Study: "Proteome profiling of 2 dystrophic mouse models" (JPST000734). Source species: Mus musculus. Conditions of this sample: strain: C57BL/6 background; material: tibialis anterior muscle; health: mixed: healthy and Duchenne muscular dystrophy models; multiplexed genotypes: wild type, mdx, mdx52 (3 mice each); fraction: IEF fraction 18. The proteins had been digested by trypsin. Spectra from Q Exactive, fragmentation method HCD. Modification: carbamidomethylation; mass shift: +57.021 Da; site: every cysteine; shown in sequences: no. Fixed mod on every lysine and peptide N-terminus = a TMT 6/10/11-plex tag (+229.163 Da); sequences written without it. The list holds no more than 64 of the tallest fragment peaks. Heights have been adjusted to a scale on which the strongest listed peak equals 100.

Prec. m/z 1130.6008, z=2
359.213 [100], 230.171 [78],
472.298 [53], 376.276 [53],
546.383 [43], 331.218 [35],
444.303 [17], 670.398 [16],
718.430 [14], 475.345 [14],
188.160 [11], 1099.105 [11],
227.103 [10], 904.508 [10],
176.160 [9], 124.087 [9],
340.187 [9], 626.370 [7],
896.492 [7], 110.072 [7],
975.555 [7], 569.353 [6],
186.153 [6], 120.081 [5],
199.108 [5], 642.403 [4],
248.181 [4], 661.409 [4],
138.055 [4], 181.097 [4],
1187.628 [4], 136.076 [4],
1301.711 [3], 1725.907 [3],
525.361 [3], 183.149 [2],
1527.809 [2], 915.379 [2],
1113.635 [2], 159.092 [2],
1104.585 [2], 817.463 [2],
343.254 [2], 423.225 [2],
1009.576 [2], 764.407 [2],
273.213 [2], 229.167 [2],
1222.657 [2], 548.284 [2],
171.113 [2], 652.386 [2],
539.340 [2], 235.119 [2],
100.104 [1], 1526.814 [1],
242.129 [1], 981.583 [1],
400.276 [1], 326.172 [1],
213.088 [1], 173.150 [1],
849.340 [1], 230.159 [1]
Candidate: ELPTPELM(ox)EAWGDAVK
Probability correct: 99%
Elemental formula: C96[13C]8H164N20[15N]2O31S
Calculated monoisotopic mass: 2259.1863 Da
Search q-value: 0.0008
Source protein: Complement component C8 beta chain (C8b, Q8BH35)
Protein positions: 441-456
Matched peaks: y1 +K (376.276) | y2 +V (475.345) | y3 +A (546.383) | y4 +D (661.409) | y5 +G (718.430) | y6 +W (904.508) | y7 +A (975.555) | y8 +E (1104.585) | b1 +E (359.213) | b2 +L (472.298) | b3 +P (569.353) | b4 +T (670.398) | b6 +PE (896.492) | b7 +L (1009.576) | y9-CH4SO (1187.628) | y12-CH4SO (1526.814) | b4-H2O (652.386) | a1 (331.218) | a2 (444.303) | a4 (642.403) | a7 (981.583) | int. AV (171.113) | int. PT-H2O (181.097) | int. PT (199.108) | int. PE (227.103) | int. PEL (340.187) | W immonium (159.092) | cleaved tag (230.171) | y12-CH4SO isotope (1527.809)